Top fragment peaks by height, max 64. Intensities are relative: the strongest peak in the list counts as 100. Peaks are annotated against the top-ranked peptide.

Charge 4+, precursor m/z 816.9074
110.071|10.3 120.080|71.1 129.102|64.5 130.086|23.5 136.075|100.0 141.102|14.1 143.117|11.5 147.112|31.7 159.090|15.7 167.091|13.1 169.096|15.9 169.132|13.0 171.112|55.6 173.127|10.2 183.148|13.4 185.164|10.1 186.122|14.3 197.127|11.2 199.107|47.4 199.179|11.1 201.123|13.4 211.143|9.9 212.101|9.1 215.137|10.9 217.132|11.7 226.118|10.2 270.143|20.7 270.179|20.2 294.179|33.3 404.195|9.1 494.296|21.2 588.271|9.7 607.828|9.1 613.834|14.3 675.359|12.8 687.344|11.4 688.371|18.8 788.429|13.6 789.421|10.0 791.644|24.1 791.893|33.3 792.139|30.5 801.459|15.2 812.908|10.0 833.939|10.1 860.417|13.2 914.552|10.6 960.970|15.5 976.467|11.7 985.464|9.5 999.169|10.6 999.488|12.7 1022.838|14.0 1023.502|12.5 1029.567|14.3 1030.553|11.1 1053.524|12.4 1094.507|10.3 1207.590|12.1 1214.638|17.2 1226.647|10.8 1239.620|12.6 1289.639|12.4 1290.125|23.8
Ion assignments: 147.112 y1 +K; 294.179 y2 +F; 197.127 y3^2+ +V; 494.296 y4 +T; 688.371 y5 +H(cam); 801.459 y6 +L; 914.552 y7 +L; 1029.567 y8 +D; 1214.638 y10 +GQ; 607.828 y10^2+; 960.970 y16^2+; 1053.524 y18^2+ +GK; 1289.639 y22^2+; 999.169 y26^3+; 1022.838 y27^3+ +A; 791.644 y28^4+ +P; 199.107 b2 +TP; 270.143 b3 +A; 588.271 b6 +GNF; 687.344 b7 +V; 129.102 y1-H2O; 130.086 y1-NH3; 171.112 a2; 141.102 int. PA-CO; 169.096 int. PA; 173.127 int. VT-CO; 186.122 int. GK; 201.123 int. VT; 215.137 int. TL; 226.118 int. PAG; 110.071 imm(H); 120.080 imm(F); 136.075 imm(Y); 791.893 y28^4+ isotope; 792.139 y28^4+ 2nd isotope
Peptide call: TPAGNFVTLEEGKGDLEEYGQDLLH(cam)TVFK - fairly high
Modified residues: carbamidomethylation on H25 | Elemental formula: C146H222N36O49 | Mass error: +0.6 ppm | Cleavages seen: 16 of 28 | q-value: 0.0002 | Taxon: Homo sapiens | Precursor neutral mass: 3263.600 Da | Order not fixed by the main ion series: G4-F6, T8-E11, G12-K13, G14-Y19, G20-Q21

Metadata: The sample was sourced from Homo sapiens. Experimental condition: strain: LN308 glioblastoma cell line; material: conditioned medium (secretome); medium: serum-free DMEM; extract: ethanol-precipitated proteins, tryptic digest. Enzyme: trypsin. Which instrument and fragmentation? Q Exactive and HCD.